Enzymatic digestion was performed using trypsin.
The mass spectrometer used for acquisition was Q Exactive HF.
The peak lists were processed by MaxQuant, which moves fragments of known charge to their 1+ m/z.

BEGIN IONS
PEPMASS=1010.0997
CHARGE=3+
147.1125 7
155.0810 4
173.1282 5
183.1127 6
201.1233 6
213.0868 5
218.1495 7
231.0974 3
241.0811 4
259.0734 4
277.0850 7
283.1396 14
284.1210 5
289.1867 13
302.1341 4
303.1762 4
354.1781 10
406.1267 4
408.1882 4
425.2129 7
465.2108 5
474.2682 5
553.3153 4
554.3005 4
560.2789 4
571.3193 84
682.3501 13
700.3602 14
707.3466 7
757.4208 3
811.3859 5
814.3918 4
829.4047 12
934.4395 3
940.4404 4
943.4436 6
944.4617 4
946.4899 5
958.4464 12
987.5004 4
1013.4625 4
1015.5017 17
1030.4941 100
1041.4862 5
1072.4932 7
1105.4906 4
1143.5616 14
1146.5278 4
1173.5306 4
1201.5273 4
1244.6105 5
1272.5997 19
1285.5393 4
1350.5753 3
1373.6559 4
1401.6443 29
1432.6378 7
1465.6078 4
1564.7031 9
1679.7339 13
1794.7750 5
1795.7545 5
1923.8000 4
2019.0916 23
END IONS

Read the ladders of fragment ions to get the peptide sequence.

Given a precursor m/z of 1010.0997 and a charge of 3+, the neutral mass equals 3027.277 Da.

y series (read from the C-terminus; start 19.018, water plus a proton):
y1 147.1125: +128.0947 = K
y2 218.1495: +71.0370 = A
y3 289.1867: +71.0372 = A
y5 474.2682: +185.0815 = possibly A + N, or G + Q
y6 571.3193: +97.0511 = P
y7 700.3602: +129.0409 = E
y8 829.4047: +129.0445 = E
y9 958.4464: +129.0417 = E
y10 1105.4906: +147.0442 = M(+15.99)
The gap from the last y ion to the whole peptide (MH+) is 1922.79, which corresponds to residues left unassigned

From a start of one proton (1.007), the b ions read from the N-terminal end:
b2 201.1233: +200.1160 = possibly L/I + S, or T + V
b? 757.4208: +556.2975 = residues left unassigned
b? 1015.5017: +258.0809 = perhaps E + E
b? 1143.5616: +128.0599 = Q
b? 1272.5997: +129.0381 = E
b? 1401.6443: +129.0446 = E
b? 1564.7031: +163.0588 = Y
b? 1679.7339: +115.0308 = D
b? 1794.7750: +115.0411 = D
b? 1923.8000: +129.0250 = E

Together the steps give (200.1160 Da)(556.2975 Da)(258.0809 Da)QEEYDDEM(+15.99)EEEP(185.0815 Da)AAK, with each open stretch written as its mass.

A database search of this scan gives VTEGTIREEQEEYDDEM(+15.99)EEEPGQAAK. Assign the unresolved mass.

- VT: calculated 200.116, observed 200.1160
- EGTIR: calculated 556.297, observed 556.2975
- EE: calculated 258.085, observed 258.0809
- GQ: calculated 185.080, observed 185.0815
Peptide mass: 3027.277 Da (calculated).

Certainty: high
Annotation: 147.1125 -> y1, 218.1495 -> y2, 289.1867 -> y3, 474.2682 -> y5, 571.3193 -> y6, 700.3602 -> y7, 829.4047 -> y8, 958.4464 -> y9, 1105.4906 -> y10, 201.1233 -> b2, 757.4208 -> b7, 1015.5017 -> b9, 1143.5616 -> b10, 1272.5997 -> b11, 1401.6443 -> b12, 1564.7031 -> b13, 1679.7339 -> b14, 1794.7750 -> b15, 1923.8000 -> b16, 682.3501 -> y7-H2O, 811.3859 -> y8-H2O, 940.4404 -> y9-H2O, 1041.4862 -> y10-CH4SO, 183.1127 -> b2-H2O, 173.1282 -> a2, 1244.6105 -> a11, 1373.6559 -> a12, 155.0810 -> internal PG, 213.0868 -> internal TE-H2O, 231.0974 -> internal TE, 259.0734 -> internal EM(+15.99)-H2O, 277.0850 -> internal EM(+15.99), 283.1396 -> internal PGQ, 284.1210 -> internal EPG, 354.1781 -> internal PGQA, 406.1267 -> internal EM(+15.99)E, 425.2129 -> internal PGQAA